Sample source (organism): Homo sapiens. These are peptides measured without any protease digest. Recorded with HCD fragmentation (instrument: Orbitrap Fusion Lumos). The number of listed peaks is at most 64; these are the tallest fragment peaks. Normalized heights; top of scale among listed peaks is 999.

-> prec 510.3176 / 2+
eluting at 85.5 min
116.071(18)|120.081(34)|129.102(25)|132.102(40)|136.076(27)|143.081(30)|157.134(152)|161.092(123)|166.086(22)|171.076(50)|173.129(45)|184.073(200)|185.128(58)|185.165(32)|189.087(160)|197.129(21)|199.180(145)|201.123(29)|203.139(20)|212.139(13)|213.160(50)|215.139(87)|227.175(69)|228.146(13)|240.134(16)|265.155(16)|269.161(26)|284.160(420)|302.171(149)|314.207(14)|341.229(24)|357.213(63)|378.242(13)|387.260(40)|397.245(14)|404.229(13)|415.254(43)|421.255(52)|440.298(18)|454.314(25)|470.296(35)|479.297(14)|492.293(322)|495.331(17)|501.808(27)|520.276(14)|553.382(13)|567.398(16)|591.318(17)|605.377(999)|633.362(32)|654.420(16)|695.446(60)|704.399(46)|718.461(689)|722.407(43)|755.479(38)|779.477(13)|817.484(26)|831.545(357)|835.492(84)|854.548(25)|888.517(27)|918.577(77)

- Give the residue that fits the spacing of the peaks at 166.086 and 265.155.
  They sit 99.069 apart, and that matches valine (V) (residue mass 99.068).

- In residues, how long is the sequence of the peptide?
  Length: 9 residues.

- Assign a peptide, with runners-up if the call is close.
  TSLILARVF (prob. 99%)

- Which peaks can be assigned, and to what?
  imm F	120.081
a2	161.092
y1	166.086
b2-18	171.076
internal SL-28	173.129
b2	189.087
internal LI-28	199.180
internal SL	201.123
internal LI	227.175
internal AR	228.146
y2	265.155
b3-18	284.160
b3	302.171
internal SLI	314.207
internal LAR	341.229
b7(2+)	378.242
a4	387.260
b4-18	397.245
y3-17	404.229
b4	415.254
y3	421.255
internal LARV	440.298
internal ILAR	454.314
y4	492.293
y5	605.377
y6	718.461
b7	755.479
y7	831.545
b8	854.548
y8	918.577
Further peaks fit a co-eluting peptide: ALLDKLYAL [z=2] - y1 132.102, b2 185.128, y2 203.139, b6 654.420, y6 722.407, b7 817.484, y7 835.492, b8 888.517